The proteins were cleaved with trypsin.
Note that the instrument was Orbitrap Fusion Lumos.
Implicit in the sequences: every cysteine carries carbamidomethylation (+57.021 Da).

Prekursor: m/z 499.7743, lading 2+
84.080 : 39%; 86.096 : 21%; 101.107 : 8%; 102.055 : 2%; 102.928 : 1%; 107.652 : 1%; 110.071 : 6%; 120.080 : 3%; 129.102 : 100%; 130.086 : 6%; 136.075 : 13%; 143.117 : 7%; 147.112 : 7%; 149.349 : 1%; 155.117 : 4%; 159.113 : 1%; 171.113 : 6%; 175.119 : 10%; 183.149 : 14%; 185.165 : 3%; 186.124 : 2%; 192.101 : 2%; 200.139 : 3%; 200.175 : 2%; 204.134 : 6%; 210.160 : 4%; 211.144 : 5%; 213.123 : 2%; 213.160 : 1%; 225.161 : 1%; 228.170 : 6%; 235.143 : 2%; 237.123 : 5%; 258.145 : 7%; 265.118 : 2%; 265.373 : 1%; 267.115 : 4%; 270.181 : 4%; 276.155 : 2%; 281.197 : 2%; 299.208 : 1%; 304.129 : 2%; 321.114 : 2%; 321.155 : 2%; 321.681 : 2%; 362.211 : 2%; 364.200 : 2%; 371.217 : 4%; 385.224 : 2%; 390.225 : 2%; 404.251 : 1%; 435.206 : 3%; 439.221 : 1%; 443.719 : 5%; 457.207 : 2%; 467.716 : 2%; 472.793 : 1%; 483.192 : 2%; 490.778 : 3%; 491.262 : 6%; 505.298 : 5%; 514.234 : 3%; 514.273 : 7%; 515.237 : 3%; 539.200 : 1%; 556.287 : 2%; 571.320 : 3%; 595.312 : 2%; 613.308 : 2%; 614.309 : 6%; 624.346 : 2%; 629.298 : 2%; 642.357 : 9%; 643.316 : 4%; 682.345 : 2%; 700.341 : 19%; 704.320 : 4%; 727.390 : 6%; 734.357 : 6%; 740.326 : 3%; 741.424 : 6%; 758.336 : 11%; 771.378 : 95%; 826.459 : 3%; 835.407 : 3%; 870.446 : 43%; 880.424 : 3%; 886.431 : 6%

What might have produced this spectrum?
{"KVAGSAFYR": 0.99}

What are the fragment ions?
84.08 imm. K-NH3, 101.11 a(1), 120.08 imm. F, 136.08 imm. Y, 175.12 y(1), 200.18 a(2), 210.16 b(2)-H2O, 211.14 b(2)-NH3, 228.17 b(2), 281.20 b(3)-H2O, 299.21 b(3), 321.16 y(2)-NH3, 491.26 prec-NH3++, 556.29 y(4), 643.32 y(5), 700.34 y(6), 771.38 y(7), 870.45 y(8)

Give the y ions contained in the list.
y1, y4, y5, y6, y7 and y8.

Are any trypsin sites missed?
Missed after K1; count 1.

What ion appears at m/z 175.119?
The annotation at m/z 175.119 is y(1), which stands for the last residue (R), charge 1+.

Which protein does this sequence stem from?
Lipoyl synthase (lipA, A0A2M8TQ23), residues 132 to 140.